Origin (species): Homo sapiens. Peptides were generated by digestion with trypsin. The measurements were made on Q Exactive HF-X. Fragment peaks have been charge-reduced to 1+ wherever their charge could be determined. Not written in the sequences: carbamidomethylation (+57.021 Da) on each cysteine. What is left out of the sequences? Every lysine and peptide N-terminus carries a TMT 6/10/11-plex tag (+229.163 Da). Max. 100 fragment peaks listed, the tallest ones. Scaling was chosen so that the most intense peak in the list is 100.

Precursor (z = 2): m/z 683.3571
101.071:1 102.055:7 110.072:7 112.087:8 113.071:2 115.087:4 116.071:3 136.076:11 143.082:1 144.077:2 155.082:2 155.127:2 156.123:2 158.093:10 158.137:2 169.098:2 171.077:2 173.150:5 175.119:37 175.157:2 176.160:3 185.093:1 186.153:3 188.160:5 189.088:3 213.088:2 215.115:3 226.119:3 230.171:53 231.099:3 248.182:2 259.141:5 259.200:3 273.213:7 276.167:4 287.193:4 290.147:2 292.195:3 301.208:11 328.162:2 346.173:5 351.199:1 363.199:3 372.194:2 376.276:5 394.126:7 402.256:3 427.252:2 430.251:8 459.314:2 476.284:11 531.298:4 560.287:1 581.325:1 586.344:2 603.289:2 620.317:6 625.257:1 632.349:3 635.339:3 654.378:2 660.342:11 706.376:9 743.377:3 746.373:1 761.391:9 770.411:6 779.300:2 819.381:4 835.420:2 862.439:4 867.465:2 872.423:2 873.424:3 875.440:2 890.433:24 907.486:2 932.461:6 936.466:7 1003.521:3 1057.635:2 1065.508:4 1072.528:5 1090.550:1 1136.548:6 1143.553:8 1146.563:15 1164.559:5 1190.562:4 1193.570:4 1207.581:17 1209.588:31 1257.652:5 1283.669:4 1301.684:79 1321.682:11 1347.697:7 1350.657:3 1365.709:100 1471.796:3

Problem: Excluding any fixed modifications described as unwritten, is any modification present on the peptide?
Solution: No reportable modification.

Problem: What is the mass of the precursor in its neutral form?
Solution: Evaluating 2 × (m/z − 1.00728) gives 1364.700 Da.

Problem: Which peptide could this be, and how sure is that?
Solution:
1. AETETEISTR (99%)

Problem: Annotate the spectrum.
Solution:
p: 1365.709
cleaved tag: 230.171
y(1): 175.119
b(6): 890.433
b(4): 660.342
b(1): 301.208
y(4): 476.284
y(1)-NH3: 158.093
b(5): 761.391
y(6): 706.376
Imm-R-NH3: 112.087
b(2): 430.251
Imm-E: 102.055
a(1): 273.213
y(8): 936.466
y(2)-NH3: 259.141
y(3)-NH3: 346.173
y(9): 1065.508
a(6): 862.439
y(2): 276.167
b(3): 531.298
b(7): 1003.521
b(5)-H2O: 743.377
a(2): 402.256
y(3): 363.199
a(4): 632.349
b(6)-H2O: 872.423
y(7): 835.420
b(8): 1090.550

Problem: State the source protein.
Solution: TRAF3-interacting protein 1 (TRAF3IP1, Q8TDR0), residues 326 to 335.

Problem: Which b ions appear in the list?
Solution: b1, b2, b3, b4, b5, b6, b7 and b8.